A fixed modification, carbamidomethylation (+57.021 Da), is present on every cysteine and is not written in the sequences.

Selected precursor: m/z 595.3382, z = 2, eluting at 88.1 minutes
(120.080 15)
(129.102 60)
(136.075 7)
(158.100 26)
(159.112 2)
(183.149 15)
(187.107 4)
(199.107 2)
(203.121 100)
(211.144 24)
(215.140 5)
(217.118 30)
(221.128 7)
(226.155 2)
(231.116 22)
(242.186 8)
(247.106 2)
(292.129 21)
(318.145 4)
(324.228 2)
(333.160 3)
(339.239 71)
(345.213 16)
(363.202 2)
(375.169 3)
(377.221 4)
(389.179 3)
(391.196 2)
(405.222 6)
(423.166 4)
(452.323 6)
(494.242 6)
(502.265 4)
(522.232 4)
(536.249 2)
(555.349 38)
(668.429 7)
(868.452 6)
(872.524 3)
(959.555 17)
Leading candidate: MVSGFIPLKPT [firm, 99%]
PTMs: none; Elemental formula: C56H92N12O14S; Calculated monoisotopic mass: 1188.6577 Da; Termini: one end was not made by the enzyme; Residues whose order the peaks leave open: M1-V2, P7-L8, P10-T11
Identified fragments: 120.08 is immonium F, 159.11 is internal VS-CO, 183.15 is internal IP-CO, 187.11 is internal VS, 199.11 is y2-H2O, 203.12 is a2, 211.14 is internal IP, 217.12 is y2, 226.16 is internal KP, 231.12 is b2, 242.19 is internal LK, 292.13 is internal SGF, 318.15 is b3, 324.23 is internal IPL, 339.24 is internal PLK, 345.21 is y3, 375.17 is b4, 391.20 is internal VSGF, 452.32 is internal IPLK, 494.24 is a5, 522.23 is b5, 555.35 is y5, 668.43 is y6, 872.52 is y8, 959.56 is y9

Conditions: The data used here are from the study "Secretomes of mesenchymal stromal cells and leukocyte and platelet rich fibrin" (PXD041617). The sample is from Homo sapiens. Sample conditions: material: L-PRF conditioned medium; extract: conditioned medium, 3 kDa ultrafiltration. Protein digestion was performed with trypsin. Spectra were recorded on LTQ Orbitrap Elite using HCD fragmentation.